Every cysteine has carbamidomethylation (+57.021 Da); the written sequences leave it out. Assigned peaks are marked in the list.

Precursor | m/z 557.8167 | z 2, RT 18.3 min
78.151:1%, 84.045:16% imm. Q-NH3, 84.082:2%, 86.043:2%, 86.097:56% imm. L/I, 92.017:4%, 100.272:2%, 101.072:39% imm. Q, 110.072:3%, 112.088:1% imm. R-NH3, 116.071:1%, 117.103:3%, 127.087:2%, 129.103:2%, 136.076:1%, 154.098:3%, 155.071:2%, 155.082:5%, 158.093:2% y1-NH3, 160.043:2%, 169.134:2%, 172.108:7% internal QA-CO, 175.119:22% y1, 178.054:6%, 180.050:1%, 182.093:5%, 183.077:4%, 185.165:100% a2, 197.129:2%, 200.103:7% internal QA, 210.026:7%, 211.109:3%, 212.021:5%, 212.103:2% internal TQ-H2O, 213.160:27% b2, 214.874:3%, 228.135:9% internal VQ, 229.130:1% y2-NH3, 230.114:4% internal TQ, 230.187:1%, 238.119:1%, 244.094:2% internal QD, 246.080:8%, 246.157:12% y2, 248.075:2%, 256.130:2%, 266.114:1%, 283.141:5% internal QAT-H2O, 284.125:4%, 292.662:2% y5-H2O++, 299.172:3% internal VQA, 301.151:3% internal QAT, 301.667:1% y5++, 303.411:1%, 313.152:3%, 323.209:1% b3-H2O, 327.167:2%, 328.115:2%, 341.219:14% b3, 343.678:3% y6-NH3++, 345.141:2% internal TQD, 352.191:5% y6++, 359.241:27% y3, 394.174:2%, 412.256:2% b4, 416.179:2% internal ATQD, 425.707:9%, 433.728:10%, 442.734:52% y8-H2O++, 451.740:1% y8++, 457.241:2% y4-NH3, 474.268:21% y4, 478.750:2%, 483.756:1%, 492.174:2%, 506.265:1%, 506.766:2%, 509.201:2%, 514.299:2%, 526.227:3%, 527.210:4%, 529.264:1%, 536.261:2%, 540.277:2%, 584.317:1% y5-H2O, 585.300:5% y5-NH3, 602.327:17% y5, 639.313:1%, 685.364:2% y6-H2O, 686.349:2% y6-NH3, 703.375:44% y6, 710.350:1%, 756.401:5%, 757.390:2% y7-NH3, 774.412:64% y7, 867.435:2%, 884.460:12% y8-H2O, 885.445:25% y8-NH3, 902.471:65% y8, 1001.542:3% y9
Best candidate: LVQATQDLAR (prob. 99%)
Molecular formula: C47H83N15O16
Calculated mass: 1113.6142 Da
Error: +4.1 ppm
Share of listed intensity explained: 82%
Bond coverage: 9 of 9
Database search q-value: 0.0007
Protein match: Toluene efflux pump periplasmic linker protein TtgA (ttgA, A0A0S4KRY5)
Measured neutral mass: 1113.619 Da
Residues whose order the peaks leave open: none

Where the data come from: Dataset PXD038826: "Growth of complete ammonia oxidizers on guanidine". Sample from Candidatus Nitrospira inopinata. The sample was digested using trypsin. Spectra were acquired by HCD fragmentation; the instrument was Q Exactive HF.